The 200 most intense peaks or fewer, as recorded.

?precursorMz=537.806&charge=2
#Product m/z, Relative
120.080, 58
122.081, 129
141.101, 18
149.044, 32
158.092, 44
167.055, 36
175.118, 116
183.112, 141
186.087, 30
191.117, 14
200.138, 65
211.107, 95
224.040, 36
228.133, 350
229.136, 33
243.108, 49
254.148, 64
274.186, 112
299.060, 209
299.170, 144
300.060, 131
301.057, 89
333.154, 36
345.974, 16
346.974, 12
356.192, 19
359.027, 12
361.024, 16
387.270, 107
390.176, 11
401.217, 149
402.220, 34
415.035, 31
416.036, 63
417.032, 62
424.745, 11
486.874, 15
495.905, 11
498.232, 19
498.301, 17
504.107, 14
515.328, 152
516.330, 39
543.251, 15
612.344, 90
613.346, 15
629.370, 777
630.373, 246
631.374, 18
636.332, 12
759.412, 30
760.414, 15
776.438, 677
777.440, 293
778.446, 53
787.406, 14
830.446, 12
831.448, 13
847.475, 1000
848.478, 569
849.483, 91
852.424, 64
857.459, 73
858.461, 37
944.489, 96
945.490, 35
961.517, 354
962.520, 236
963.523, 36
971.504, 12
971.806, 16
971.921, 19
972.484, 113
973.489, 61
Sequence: LNAFNQIVR, secure
Intensity explained: 77% | Cleavages seen: 8 of 8 | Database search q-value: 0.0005 | From protein: Pyruvate-flavodoxin oxidoreductase 4 (SS50377_12070, K7R8N0) | Precursor neutral mass: 1073.597 Da | Order taken from the database: none
Peak labels:
- 847.475: y7
- 629.370: y5
- 776.438: y6
- 848.478: y7 13C
- 961.517: y8
- 228.133: b2
- 777.440: y6 13C
- 630.373: y5 13C
- 962.520: y8 13C
- 515.328: y4
- 299.170: b3
- 175.118: y1
- 274.186: y2
- 387.270: y3
- 944.489: y8-NH3
- 211.107: b2-NH3
- 849.483: y7 13C2
- 612.344: y5-NH3
- 200.138: a2
- 120.080: imm F
- 778.446: y6 13C2
- 243.108: int NQ
- 158.092: y1-NH3
- 516.330: y4 13C
- 963.523: y8 13C2
- 333.154: int NAF
- 945.490: y8-NH3 13C
- 229.136: b2 13C
- 186.087: int NA
- 759.412: y6-NH3
- 356.192: int NQI
- 631.374: y5 13C2
- 498.301: y4-NH3
- 760.414: y6-NH3 13C
- 613.346: y5-NH3 13C
- 543.251: b5-NH3
- 830.446: y7-NH3
- 390.176: int FNQ

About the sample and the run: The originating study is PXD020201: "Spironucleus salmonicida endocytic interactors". The biological material was derived from Spironucleus salmonicida. For digestion, trypsin was used. Mass spectrometer used: Orbitrap Fusion Lumos.